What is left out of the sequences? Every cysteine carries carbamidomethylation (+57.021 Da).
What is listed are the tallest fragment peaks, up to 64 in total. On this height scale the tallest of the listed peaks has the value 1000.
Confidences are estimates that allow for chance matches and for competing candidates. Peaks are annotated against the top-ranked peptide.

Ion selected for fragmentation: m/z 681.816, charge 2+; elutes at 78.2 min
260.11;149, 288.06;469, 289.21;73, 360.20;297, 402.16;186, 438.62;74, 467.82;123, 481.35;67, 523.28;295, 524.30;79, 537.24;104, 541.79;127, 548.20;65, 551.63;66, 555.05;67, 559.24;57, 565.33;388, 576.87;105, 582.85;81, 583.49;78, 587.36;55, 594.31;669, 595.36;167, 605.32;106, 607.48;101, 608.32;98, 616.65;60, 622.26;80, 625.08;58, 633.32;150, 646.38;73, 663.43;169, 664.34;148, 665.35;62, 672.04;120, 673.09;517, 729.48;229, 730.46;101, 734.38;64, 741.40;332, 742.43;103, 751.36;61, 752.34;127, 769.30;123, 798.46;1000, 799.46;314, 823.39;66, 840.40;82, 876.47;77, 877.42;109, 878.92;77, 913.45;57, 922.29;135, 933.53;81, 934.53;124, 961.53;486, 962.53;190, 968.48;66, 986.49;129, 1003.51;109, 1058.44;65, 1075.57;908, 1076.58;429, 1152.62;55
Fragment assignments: 360.20 is y4+; 523.28 is y5+; 594.31 is y6+; 741.40 is y7+; 798.46 is y8+; 961.53 is y9+; 481.35 is y9++; 1075.57 is y10+; 288.06 is b2+; 402.16 is b3+; 565.33 is b4+; 622.26 is b5+; 769.30 is b6+; 840.40 is b7+; 1003.51 is b8+; 1058.44 is y10-NH3+; 548.20 is b4-NH3+; 605.32 is b5-NH3+; 751.36 is b6-H2O+; 752.34 is b6-NH3+; 823.39 is b7-NH3+; 986.49 is b8-NH3+; 260.11 is a2+; 537.24 is a4+; 673.09 is p-H2O++; 524.30 is y5+ iso1; 595.36 is y6+ iso1; 742.43 is y7+ iso1; 799.46 is y8+ iso1; 962.53 is y9+ iso1; 1076.58 is y10+ iso1
Call: TWNYGFAYGGAR
Assignment confidence: very strong, 99%
Next best: none
Calculated monoisotopic mass: 1361.6153 Da
Matched intensity: 72%
Bond coverage: 7 of 11
Source protein: Putative NADPH-quinone reductase (HNR31_002081, A0A7V9Z7D2)
Neutral mass: 1361.617 Da

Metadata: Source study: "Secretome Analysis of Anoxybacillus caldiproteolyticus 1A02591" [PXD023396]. The biological source of the sample is Thermaerobacillus caldiproteolyticus. The digesting enzyme was trypsin. Which instrument and fragmentation? LTQ Orbitrap Elite and CID. Expect fragment mass errors of up to 0.5 m/z.